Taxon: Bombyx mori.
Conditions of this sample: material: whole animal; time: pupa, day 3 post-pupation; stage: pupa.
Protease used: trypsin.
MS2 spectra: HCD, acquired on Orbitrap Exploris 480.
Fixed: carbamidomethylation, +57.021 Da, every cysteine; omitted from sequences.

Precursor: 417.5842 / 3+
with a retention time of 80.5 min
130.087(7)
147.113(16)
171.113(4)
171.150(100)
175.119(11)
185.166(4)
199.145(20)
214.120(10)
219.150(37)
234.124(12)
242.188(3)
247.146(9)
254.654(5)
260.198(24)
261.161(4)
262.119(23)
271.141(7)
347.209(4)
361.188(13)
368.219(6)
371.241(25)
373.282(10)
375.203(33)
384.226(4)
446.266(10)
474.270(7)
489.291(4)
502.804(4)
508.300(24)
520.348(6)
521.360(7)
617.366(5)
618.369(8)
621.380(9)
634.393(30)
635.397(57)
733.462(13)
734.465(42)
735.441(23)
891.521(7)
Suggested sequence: FVLGVNIHPVR
Estimated confidence: almost certain
Other contenders: nothing close
Modified residues: none
Molecular formula: C59H95N17O13
Share of listed intensity explained: 28%
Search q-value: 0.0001
Source protein: MYND-type domain-containing protein (101744038, A0A8R1WK10)
Taxon: Bombyx mori
Observed mass: 1249.731 Da
Order not fixed by the main ion series: F1-V2, G4-V5
Labelled peaks: {"y_1+": 175.119, "a_2+": 219.150, "b_2+": 247.146, "y_4++": 254.654, "int(GVN)": 271.141, "y_6++": 368.219, "y_3+": 371.241, "int(LGVN)": 384.226, "y_8++": 446.266, "b_9++": 489.291, "y_9++": 502.804, "y_4+": 508.300, "y_5+": 621.380, "y_6+": 735.441, "y_8+": 891.521}